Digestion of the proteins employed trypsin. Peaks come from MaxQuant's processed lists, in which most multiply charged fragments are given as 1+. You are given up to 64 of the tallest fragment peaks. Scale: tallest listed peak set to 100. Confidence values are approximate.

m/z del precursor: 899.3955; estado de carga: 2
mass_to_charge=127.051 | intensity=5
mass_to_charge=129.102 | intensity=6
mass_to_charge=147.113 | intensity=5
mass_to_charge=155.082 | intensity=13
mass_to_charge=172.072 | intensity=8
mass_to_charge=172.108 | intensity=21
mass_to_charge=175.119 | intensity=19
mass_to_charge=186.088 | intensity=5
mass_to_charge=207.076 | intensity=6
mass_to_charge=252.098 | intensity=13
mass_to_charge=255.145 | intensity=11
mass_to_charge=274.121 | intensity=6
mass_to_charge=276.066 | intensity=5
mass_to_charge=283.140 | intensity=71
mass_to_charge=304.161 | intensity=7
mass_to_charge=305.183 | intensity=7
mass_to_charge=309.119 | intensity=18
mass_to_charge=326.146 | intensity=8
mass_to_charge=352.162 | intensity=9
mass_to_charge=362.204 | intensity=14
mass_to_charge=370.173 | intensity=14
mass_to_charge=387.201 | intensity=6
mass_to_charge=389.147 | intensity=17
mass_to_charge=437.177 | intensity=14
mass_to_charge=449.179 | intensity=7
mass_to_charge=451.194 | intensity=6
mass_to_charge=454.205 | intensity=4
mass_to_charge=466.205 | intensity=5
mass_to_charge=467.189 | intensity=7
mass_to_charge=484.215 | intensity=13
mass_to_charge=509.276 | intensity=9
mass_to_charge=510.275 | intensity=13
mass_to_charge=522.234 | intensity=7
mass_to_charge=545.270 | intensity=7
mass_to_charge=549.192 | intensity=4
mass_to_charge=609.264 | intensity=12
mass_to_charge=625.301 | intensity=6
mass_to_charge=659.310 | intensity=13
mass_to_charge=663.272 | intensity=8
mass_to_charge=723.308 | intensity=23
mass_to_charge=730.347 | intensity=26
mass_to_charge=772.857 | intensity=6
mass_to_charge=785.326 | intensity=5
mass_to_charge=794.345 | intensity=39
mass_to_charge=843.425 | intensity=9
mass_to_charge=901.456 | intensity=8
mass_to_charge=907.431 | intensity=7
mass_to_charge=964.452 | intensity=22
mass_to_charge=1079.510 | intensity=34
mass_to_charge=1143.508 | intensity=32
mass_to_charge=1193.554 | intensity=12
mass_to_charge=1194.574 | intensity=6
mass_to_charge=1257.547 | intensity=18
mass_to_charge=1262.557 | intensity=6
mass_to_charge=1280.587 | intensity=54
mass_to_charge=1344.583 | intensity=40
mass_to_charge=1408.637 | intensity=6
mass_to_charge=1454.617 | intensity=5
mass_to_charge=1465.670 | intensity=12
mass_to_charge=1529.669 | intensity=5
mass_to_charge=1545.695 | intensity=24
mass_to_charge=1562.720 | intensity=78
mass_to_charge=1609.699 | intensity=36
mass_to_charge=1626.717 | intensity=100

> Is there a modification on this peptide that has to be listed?
Yes, the peptide bears dioxidation on M15.

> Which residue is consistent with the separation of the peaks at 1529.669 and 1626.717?
The distance between the peaks is 97.048, which fits the residue mass of proline (P), 97.053.

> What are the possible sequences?
GNPGQSNYGLANSAM(diox)ER
Probability correct: 0.90

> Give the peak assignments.
172.072 -> b2, 175.119 -> y1, 252.098 -> b3-NH3, 283.140 -> int PGQ, 304.161 -> y2, 309.119 -> b4-NH3, 326.146 -> b4, 370.173 -> int PGQS, 437.177 -> b5-NH3, 449.179 -> y3-H2O, 454.205 -> b5, 467.189 -> y3, 484.215 -> int PGQSN, 1143.508 -> y10, 1257.547 -> y11, 1344.583 -> y12, 1529.669 -> y14, 1609.699 -> y15-NH3, 1626.717 -> y15

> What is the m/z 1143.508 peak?
The m/z 1143.508 peak is y10, meaning the last 10 residues (YGLANSAMER), charge 1+.